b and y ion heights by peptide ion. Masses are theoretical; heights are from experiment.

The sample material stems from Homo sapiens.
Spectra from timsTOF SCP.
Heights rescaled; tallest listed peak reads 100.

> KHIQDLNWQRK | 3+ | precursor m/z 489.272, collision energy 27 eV
m/z: 266.161, ab: 41, ion: b2
m/z: 303.214, ab: 100, ion: y2
m/z: 311.669, ab: 94, ion: b5++
m/z: 368.211, ab: 34, ion: b6++
m/z: 379.245, ab: 22, ion: b3
m/z: 422.743, ab: 65, ion: y6++
m/z: 431.272, ab: 34, ion: y3
m/z: 507.304, ab: 31, ion: b4
m/z: 544.286, ab: 33, ion: y8++
m/z: 582.301, ab: 63, ion: b9++
m/z: 600.828, ab: 23, ion: y9++
m/z: 617.352, ab: 33, ion: y4
m/z: 622.331, ab: 74, ion: b5
m/z: 669.357, ab: 92, ion: y10++
m/z: 731.395, ab: 26, ion: y5
m/z: 844.479, ab: 22, ion: y6
m/z: 849.458, ab: 51, ion: b7
m/z: 959.506, ab: 58, ion: y7
m/z: 1087.564, ab: 11, ion: y8

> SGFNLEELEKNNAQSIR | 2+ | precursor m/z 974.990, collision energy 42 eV
m/z: 375.235, ab: 64, ion: y3
m/z: 406.172, ab: 73, ion: b4
m/z: 503.294, ab: 34, ion: y4
m/z: 519.256, ab: 100, ion: b5
m/z: 574.331, ab: 59, ion: y5
m/z: 648.299, ab: 71, ion: b6
m/z: 688.374, ab: 65, ion: y6
m/z: 777.341, ab: 66, ion: b7
m/z: 802.417, ab: 48, ion: y7
m/z: 930.512, ab: 25, ion: y8
m/z: 1172.638, ab: 52, ion: y10

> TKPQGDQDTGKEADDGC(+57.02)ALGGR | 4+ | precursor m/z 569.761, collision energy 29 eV
m/z: 230.150, ab: 63, ion: b2
m/z: 289.162, ab: 53, ion: y3
m/z: 314.158, ab: 65, ion: b6++
m/z: 317.160, ab: 56, ion: y6++
m/z: 402.246, ab: 88, ion: y4
m/z: 473.283, ab: 46, ion: y5
m/z: 627.310, ab: 100, ion: b6
m/z: 633.314, ab: 32, ion: y6
m/z: 690.335, ab: 9, ion: y7
m/z: 736.337, ab: 35, ion: b14++
m/z: 822.361, ab: 7, ion: b16++

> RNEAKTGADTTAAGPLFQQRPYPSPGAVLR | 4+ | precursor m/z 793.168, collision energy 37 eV
m/z: 271.151, ab: 21, ion: b2
m/z: 400.194, ab: 58, ion: b3
m/z: 471.231, ab: 27, ion: b4
m/z: 472.233, ab: 100, ion: b9++
m/z: 522.757, ab: 59, ion: b10++
m/z: 573.281, ab: 93, ion: b11++
m/z: 670.875, ab: 62, ion: y12++
m/z: 700.374, ab: 46, ion: b6
m/z: 734.905, ab: 70, ion: y13++
m/z: 777.897, ab: 93, ion: b16++
m/z: 828.432, ab: 81, ion: b8
m/z: 913.507, ab: 53, ion: y16++
m/z: 942.018, ab: 20, ion: y17++
m/z: 977.536, ab: 51, ion: y18++
m/z: 1013.055, ab: 61, ion: y19++
m/z: 1056.584, ab: 85, ion: y10

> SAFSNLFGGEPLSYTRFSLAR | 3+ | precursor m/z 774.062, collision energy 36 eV
m/z: 297.174, ab: 26, ion: y5++
m/z: 306.145, ab: 26, ion: b3
m/z: 359.240, ab: 21, ion: y3
m/z: 393.177, ab: 33, ion: b4
m/z: 425.748, ab: 13, ion: y7++
m/z: 446.272, ab: 18, ion: y4
m/z: 507.220, ab: 9, ion: b5
m/z: 507.280, ab: 30, ion: y8++
m/z: 550.796, ab: 30, ion: y9++
m/z: 593.341, ab: 31, ion: y5
m/z: 620.304, ab: 63, ion: b6
m/z: 655.864, ab: 43, ion: y11++
m/z: 748.896, ab: 55, ion: y13++
m/z: 767.372, ab: 10, ion: b7
m/z: 777.407, ab: 66, ion: y14++
m/z: 824.394, ab: 15, ion: b8
m/z: 850.941, ab: 100, ion: y15++
m/z: 907.483, ab: 23, ion: y16++
m/z: 964.505, ab: 21, ion: y17++
m/z: 981.473, ab: 9, ion: b18++
m/z: 1008.021, ab: 9, ion: y18++

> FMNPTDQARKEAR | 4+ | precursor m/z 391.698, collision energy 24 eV
m/z: 246.156, ab: 32, ion: y2
m/z: 252.150, ab: 49, ion: y4++
m/z: 375.199, ab: 49, ion: y3
m/z: 393.159, ab: 42, ion: b3
m/z: 429.749, ab: 100, ion: y7++
m/z: 487.262, ab: 71, ion: y8++
m/z: 503.294, ab: 35, ion: y4
m/z: 537.786, ab: 55, ion: y9++
m/z: 586.313, ab: 54, ion: y10++

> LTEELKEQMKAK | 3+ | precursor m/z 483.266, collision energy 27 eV
m/z: 215.139, ab: 75, ion: b2
m/z: 218.150, ab: 34, ion: y2
m/z: 346.245, ab: 63, ion: y3
m/z: 431.744, ab: 100, ion: y7++
m/z: 473.224, ab: 7, ion: b4
m/z: 488.286, ab: 59, ion: y8++
m/z: 605.344, ab: 31, ion: y5
m/z: 617.329, ab: 72, ion: y10++
m/z: 667.853, ab: 65, ion: y11++
m/z: 734.387, ab: 42, ion: y6
m/z: 975.566, ab: 45, ion: y8
m/z: 1104.608, ab: 29, ion: y9

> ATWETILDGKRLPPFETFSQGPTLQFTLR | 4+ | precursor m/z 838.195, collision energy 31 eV
m/z: 288.203, ab: 28, ion: y2
m/z: 359.171, ab: 26, ion: b3
m/z: 389.235, ab: 36, ion: y6++
m/z: 389.251, ab: 34, ion: y3
m/z: 488.214, ab: 36, ion: b4
m/z: 488.285, ab: 43, ion: y8++
m/z: 516.795, ab: 27, ion: y9++
m/z: 536.319, ab: 55, ion: y4
m/z: 589.262, ab: 36, ion: b5
m/z: 624.341, ab: 47, ion: y11++
m/z: 664.378, ab: 100, ion: y5
m/z: 702.346, ab: 19, ion: b6
m/z: 748.399, ab: 40, ion: y13++
m/z: 777.462, ab: 33, ion: y6
m/z: 878.509, ab: 34, ion: y7
m/z: 975.562, ab: 34, ion: y8
m/z: 978.515, ab: 44, ion: b17++
m/z: 987.478, ab: 17, ion: b9
m/z: 1032.584, ab: 36, ion: y9
m/z: 1052.049, ab: 33, ion: b18++
m/z: 1095.565, ab: 40, ion: b19++
m/z: 1188.105, ab: 36, ion: b21++

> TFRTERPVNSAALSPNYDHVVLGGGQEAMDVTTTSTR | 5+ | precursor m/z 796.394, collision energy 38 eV
m/z: 276.167, ab: 62, ion: y2
m/z: 363.199, ab: 29, ion: y3
m/z: 383.209, ab: 53, ion: y7++
m/z: 464.246, ab: 59, ion: y4
m/z: 494.272, ab: 16, ion: b8++
m/z: 565.294, ab: 33, ion: y5
m/z: 630.328, ab: 38, ion: b11++
m/z: 635.315, ab: 12, ion: b5
m/z: 665.847, ab: 25, ion: b12++
m/z: 666.342, ab: 100, ion: y6
m/z: 722.389, ab: 32, ion: b13++
m/z: 765.410, ab: 72, ion: y7
m/z: 765.905, ab: 42, ion: b14++
m/z: 814.431, ab: 36, ion: b15++
m/z: 871.453, ab: 25, ion: b16++
m/z: 880.437, ab: 54, ion: y8
m/z: 952.984, ab: 39, ion: b17++
m/z: 1010.498, ab: 28, ion: b18++
m/z: 1011.478, ab: 22, ion: y9
m/z: 1082.515, ab: 19, ion: y10
m/z: 1324.635, ab: 15, ion: y25++

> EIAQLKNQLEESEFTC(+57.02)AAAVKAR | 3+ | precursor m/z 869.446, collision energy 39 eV
m/z: 243.134, ab: 33, ion: b2
m/z: 308.200, ab: 43, ion: y6++
m/z: 314.171, ab: 18, ion: b3
m/z: 374.251, ab: 41, ion: y3
m/z: 399.229, ab: 30, ion: b7++
m/z: 423.734, ab: 70, ion: y8++
m/z: 442.230, ab: 27, ion: b4
m/z: 463.259, ab: 100, ion: b8++
m/z: 473.319, ab: 56, ion: y4
m/z: 474.258, ab: 98, ion: y9++
m/z: 519.801, ab: 50, ion: b9++
m/z: 544.357, ab: 46, ion: y5
m/z: 547.792, ab: 57, ion: y10++
m/z: 555.314, ab: 24, ion: b5
m/z: 612.314, ab: 48, ion: y11++
m/z: 615.394, ab: 22, ion: y6
m/z: 648.843, ab: 8, ion: b11++
m/z: 655.830, ab: 27, ion: y12++
m/z: 683.409, ab: 48, ion: b6
m/z: 686.431, ab: 37, ion: y7
m/z: 720.351, ab: 32, ion: y13++
m/z: 756.881, ab: 76, ion: b13++
m/z: 797.452, ab: 8, ion: b7
m/z: 841.414, ab: 52, ion: y15++
m/z: 846.461, ab: 57, ion: y8
m/z: 947.509, ab: 59, ion: y9
m/z: 1038.594, ab: 9, ion: b9
m/z: 1296.679, ab: 10, ion: b11
m/z: 1310.652, ab: 20, ion: y12